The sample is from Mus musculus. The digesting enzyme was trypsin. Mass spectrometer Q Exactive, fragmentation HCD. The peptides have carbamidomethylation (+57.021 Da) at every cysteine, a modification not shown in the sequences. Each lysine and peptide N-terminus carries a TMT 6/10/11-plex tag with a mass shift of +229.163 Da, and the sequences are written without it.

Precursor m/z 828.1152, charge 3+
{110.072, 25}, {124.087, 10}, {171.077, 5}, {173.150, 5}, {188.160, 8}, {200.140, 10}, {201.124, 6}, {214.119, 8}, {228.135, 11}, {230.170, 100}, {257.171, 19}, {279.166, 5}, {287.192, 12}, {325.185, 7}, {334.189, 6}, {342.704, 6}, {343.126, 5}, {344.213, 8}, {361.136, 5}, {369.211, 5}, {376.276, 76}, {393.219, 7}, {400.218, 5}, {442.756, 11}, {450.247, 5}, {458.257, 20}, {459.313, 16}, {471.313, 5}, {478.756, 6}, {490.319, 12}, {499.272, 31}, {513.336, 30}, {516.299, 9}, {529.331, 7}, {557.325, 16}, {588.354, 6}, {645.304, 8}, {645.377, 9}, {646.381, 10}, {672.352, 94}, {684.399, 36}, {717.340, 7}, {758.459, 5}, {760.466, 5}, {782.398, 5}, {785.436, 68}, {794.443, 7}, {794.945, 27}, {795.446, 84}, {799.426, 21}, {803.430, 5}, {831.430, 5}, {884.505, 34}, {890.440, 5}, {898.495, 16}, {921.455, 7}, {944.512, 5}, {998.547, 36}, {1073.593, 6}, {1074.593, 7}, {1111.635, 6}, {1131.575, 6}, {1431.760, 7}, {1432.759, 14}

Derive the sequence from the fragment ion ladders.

In neutral form, the 3+ precursor at m/z 828.1152 has a mass of 2481.324 Da.

y ladder (C-terminus first), start = water + proton (19.018):
y1 376.276: +357.258 = K(+229.16)
y2 513.336: +137.060 = H
y4 684.399: +171.063 = maybe G + N; order not shown
y5 799.426: +115.027 = D
y6 898.495: +99.069 = V
Gap from the last y ion to MH+: 1583.84 = an open gap

For the b series, read from the N-terminus and start from a proton (1.007):
b1 344.213: +343.206 = N with the terminal +229.16
b2 458.257: +114.044 = N
b3 557.325: +99.068 = V
b4 672.352: +115.027 = D
b5 785.436: +113.084 = L/I
b6 884.505: +99.069 = V
b7 998.547: +114.042 = N
b8 1111.635: +113.088 = L/I

b 1111.635 plus y 898.495 differs from the neutral mass plus two protons by 473.21 = an open gap

What the steps support is NNVDLVNL(473.21 Da)VD(171.063 Da)HK; they leave the rest open. Any L could be I.

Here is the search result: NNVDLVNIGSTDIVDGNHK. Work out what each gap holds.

473.21 Da is GSTDI, whose residues add up to 473.212.
171.063 Da is GN, whose residues add up to 171.064.
The whole peptide comes to 2481.323 Da, against 2481.324 measured.

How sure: very strong, 99%
Fragment ions: 110.072: Imm-H, 200.140: NI-CO internal, 214.119: NV internal, 228.135: NI internal, 230.170: tag ion, 257.171: y2^2, 334.189: y4-NH3^2, 342.704: y4^2, 344.213: b1, 361.136: GSTD internal, 376.276: y1, 400.218: y5^2, 458.257: b2, 513.336: y2, 529.331: a3, 557.325: b3, 672.352: b4, 684.399: y4, 782.398: y5-NH3, 785.436: b5, 799.426: y5, 884.505: b6, 898.495: y6, 998.547: b7, 1111.635: b8